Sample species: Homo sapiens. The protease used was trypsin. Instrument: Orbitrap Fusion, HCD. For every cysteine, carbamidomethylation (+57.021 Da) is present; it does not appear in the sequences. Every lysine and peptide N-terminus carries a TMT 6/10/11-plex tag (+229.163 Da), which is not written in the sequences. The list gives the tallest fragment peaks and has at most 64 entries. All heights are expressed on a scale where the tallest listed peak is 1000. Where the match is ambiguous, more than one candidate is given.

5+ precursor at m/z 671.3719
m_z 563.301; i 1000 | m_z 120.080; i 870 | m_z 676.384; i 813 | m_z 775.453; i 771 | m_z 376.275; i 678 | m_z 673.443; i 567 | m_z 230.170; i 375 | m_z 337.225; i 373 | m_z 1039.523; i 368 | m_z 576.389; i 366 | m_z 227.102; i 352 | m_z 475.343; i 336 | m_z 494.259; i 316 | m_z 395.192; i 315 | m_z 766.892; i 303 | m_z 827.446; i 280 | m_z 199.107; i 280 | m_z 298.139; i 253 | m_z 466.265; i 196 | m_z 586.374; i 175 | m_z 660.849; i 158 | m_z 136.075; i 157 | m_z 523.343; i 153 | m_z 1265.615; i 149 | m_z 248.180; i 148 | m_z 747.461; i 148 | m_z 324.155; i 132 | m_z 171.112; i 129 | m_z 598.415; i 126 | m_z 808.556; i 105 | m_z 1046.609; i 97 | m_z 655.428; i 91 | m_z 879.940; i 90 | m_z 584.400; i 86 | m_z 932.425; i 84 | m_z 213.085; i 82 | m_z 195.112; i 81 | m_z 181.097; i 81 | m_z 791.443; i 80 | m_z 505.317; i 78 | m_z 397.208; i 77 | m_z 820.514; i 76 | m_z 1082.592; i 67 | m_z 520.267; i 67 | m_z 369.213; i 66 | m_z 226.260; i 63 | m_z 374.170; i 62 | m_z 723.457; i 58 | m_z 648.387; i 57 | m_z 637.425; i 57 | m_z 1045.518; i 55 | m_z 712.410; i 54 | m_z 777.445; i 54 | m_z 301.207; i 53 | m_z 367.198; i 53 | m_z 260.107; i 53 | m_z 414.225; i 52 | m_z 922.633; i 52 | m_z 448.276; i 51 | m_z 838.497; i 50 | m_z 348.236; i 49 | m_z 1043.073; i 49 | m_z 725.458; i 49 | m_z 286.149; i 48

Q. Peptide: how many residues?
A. Its length is 24 residues.

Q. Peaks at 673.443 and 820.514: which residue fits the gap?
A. Observed difference: 147.071. Matching residue: phenylalanine (F). Residue mass: 147.068.

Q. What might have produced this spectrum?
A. AFDLVPPEAVPEQKDPDPEFPTVK
Estimated probability: 99%

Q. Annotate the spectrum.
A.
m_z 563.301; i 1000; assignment b3 | m_z 120.080; i 870; assignment imm. F | m_z 676.384; i 813; assignment b4 | m_z 775.453; i 771; assignment b5 | m_z 376.275; i 678; assignment y1 | m_z 673.443; i 567; assignment y4 | m_z 230.170; i 375; assignment cleaved tag | m_z 337.225; i 373; assignment y4^2+ | m_z 1039.523; i 368; assignment unknown | m_z 576.389; i 366; assignment y3 | m_z 227.102; i 352; assignment internal PE | m_z 475.343; i 336; assignment y2 | m_z 494.259; i 316; assignment internal PPEAV | m_z 395.192; i 315; assignment internal PPEA | m_z 766.892; i 303; assignment unknown | m_z 827.446; i 280; assignment internal PEQKD | m_z 199.107; i 280; assignment internal PT | m_z 298.139; i 253; assignment internal PEA | m_z 466.265; i 196; assignment unknown | m_z 586.374; i 175; assignment unknown | m_z 660.849; i 158; assignment unknown | m_z 136.075; i 157; assignment unknown | m_z 523.343; i 153; assignment unknown | m_z 1265.615; i 149; assignment unknown | m_z 248.180; i 148; assignment unknown | m_z 747.461; i 148; assignment a5 | m_z 324.155; i 132; assignment internal PPE | m_z 171.112; i 129; assignment internal AV | m_z 598.415; i 126; assignment unknown | m_z 808.556; i 105; assignment unknown | m_z 1046.609; i 97; assignment y7 | m_z 655.428; i 91; assignment y4-H2O | m_z 879.940; i 90; assignment unknown | m_z 584.400; i 86; assignment unknown | m_z 932.425; i 84; assignment unknown | m_z 213.085; i 82; assignment internal DP | m_z 195.112; i 81; assignment internal PP | m_z 181.097; i 81; assignment internal PT-H2O | m_z 791.443; i 80; assignment unknown | m_z 505.317; i 78; assignment unknown | m_z 397.208; i 77; assignment internal PEAV | m_z 820.514; i 76; assignment y5 | m_z 1082.592; i 67; assignment unknown | m_z 520.267; i 67; assignment unknown | m_z 369.213; i 66; assignment unknown | m_z 226.260; i 63; assignment unknown | m_z 374.170; i 62; assignment internal PEF | m_z 723.457; i 58; assignment unknown | m_z 648.387; i 57; assignment a4 | m_z 637.425; i 57; assignment unknown | m_z 1045.518; i 55; assignment unknown | m_z 712.410; i 54; assignment unknown | m_z 777.445; i 54; assignment unknown | m_z 301.207; i 53; assignment b1 | m_z 367.198; i 53; assignment unknown | m_z 260.107; i 53; assignment unknown | m_z 414.225; i 52; assignment unknown | m_z 922.633; i 52; assignment unknown | m_z 448.276; i 51; assignment b2 | m_z 838.497; i 50; assignment unknown | m_z 348.236; i 49; assignment unknown | m_z 1043.073; i 49; assignment y14^2+ | m_z 725.458; i 49; assignment unknown | m_z 286.149; i 48; assignment unknown

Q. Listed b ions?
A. b1, b2, b3, b4 and b5.

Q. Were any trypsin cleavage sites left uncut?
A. 1, namely after K14.